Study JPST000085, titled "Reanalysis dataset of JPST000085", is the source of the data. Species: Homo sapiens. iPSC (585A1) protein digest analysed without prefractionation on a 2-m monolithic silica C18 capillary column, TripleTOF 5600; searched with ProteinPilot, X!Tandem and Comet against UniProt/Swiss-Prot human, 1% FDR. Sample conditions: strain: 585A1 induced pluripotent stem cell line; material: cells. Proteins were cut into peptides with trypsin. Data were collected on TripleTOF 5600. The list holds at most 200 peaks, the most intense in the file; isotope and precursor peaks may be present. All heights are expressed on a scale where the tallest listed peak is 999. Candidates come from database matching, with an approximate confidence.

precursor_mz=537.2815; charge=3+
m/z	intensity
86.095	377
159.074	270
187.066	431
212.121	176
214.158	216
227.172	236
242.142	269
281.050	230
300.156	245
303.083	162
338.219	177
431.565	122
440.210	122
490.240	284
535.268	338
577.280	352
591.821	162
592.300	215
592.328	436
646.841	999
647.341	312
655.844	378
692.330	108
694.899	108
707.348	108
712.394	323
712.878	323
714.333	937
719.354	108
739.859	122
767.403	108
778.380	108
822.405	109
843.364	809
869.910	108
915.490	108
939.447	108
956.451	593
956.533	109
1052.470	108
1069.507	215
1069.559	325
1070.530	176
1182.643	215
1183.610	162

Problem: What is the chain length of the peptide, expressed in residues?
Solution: Residues: 13.

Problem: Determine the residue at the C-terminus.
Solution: R, that is, arginine.

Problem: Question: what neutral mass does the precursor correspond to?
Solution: The neutral mass is 1608.823 Da, from (m/z − 1.00728) × 3.

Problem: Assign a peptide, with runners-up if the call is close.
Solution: DALQLLIEHSWER
Certainty: 99%
Alternatives: none found

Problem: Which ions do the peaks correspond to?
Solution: y10-H2O^2+ (646.841), y5 (714.333), y6 (843.364), y7 (956.451), y10^2+ (655.844), imm. L/I (86.095), y4 (577.280), y8^2+ (535.268), y8 (1069.559), y11^2+ (712.394), y10-H2O^2+ isotope (647.341), y3 (490.240), a2 (159.074), b3 (300.156), y9 (1182.643), y9^2+ (591.821), y7-NH3 (939.447)

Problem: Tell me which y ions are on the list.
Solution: y3, y4, y5, y6, y7, y8, y9, y10 and y11.

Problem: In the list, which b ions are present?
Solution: b3.